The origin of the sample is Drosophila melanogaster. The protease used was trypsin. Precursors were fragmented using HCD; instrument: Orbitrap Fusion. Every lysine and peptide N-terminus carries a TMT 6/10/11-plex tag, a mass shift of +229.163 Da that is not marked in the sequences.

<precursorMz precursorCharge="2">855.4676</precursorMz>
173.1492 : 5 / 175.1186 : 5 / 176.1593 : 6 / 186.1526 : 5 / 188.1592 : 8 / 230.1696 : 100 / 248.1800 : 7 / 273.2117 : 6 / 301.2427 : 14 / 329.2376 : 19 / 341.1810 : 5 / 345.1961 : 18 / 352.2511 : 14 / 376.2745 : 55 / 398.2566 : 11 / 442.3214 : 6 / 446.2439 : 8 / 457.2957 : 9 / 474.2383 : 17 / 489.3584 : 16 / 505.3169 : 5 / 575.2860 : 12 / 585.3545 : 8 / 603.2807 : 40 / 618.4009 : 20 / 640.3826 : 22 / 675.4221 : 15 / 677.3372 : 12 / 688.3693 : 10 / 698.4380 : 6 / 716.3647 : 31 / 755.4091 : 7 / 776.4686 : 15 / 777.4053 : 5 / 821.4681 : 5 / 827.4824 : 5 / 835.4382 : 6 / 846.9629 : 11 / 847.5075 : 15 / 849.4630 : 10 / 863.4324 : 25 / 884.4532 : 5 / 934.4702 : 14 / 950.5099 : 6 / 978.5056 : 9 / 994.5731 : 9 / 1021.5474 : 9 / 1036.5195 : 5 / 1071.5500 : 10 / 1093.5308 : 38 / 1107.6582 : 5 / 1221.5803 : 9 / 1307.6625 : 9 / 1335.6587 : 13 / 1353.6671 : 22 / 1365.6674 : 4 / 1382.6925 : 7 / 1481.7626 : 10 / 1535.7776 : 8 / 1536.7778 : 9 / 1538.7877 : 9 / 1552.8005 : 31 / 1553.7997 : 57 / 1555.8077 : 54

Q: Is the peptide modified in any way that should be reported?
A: None.

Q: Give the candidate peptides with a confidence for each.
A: DEELFATGEIK - confident, 99%

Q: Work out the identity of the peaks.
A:
mz,ion
230.1696,intact tag
345.1961,b1
376.2745,y1
446.2439,a2
474.2383,b2
489.3584,y2
575.2860,a3
603.2807,b3
618.4009,y3
675.4221,y4
688.3693,a4
716.3647,b4
776.4686,y5
835.4382,a5
846.9629,p-NH3++
847.5075,y6
863.4324,b5
934.4702,b6
994.5731,y7
1107.6582,y8
1221.5803,b9

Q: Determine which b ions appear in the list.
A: b1, b2, b3, b4, b5, b6 and b9.

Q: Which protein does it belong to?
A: Aldehyde oxidase 1 (AOX1, Q9VF53), residues 627 to 637.